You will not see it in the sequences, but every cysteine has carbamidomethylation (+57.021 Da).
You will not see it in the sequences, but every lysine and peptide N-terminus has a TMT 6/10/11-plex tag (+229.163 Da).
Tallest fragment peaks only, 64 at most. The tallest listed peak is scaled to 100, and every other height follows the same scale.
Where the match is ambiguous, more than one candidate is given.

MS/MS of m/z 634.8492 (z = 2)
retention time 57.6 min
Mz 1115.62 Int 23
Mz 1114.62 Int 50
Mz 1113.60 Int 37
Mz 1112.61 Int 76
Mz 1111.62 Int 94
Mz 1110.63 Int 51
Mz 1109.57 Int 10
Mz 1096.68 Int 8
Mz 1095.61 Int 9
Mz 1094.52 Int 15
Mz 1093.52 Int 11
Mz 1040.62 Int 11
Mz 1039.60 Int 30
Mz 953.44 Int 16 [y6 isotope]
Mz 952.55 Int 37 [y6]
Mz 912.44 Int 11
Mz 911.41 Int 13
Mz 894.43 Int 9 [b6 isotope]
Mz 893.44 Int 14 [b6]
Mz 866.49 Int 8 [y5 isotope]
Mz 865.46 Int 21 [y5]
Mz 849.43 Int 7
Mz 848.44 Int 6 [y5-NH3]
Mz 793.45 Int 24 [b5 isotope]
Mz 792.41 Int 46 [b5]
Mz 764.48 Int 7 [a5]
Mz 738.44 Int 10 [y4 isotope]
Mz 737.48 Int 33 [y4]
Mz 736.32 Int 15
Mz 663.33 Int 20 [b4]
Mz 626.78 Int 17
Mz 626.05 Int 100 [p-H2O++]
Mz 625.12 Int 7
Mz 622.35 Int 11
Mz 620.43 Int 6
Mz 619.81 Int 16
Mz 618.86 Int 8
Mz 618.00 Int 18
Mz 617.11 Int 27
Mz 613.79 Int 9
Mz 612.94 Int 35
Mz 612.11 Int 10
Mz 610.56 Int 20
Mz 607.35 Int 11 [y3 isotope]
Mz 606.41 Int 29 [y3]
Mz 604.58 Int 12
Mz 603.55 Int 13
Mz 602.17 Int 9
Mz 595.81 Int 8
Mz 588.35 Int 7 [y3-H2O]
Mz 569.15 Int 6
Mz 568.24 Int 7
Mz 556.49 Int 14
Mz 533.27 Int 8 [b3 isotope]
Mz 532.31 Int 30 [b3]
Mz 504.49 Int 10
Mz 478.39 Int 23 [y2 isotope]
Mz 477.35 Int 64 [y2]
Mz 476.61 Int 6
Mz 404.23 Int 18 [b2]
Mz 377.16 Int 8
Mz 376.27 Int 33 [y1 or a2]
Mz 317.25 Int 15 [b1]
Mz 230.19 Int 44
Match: SSQMETK, probability 99%
Calculated mass: 1267.6848 Da
Precursor error: -0.7 ppm
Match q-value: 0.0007
Measured neutral mass: 1267.684 Da

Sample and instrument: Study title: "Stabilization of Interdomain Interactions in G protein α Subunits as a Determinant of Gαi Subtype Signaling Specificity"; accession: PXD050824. Organism: Homo sapiens. Cleaved with trypsin. Setup: Orbitrap Fusion, CID. Fragments were measured at unit resolution, so match them within 0.5 m/z.